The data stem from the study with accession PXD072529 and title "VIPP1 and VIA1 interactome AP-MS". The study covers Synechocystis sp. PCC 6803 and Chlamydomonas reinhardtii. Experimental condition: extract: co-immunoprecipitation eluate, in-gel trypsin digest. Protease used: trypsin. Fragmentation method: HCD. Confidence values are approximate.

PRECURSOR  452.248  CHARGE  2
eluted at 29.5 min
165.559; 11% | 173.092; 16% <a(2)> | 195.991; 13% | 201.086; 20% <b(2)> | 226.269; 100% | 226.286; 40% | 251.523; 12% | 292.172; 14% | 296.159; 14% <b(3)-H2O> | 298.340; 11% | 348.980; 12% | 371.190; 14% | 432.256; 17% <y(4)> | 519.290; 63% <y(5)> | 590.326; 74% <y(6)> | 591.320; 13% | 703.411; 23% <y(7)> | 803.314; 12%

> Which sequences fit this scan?
EALASSAVR (99%)

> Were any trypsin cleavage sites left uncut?
Missed cleavages: none.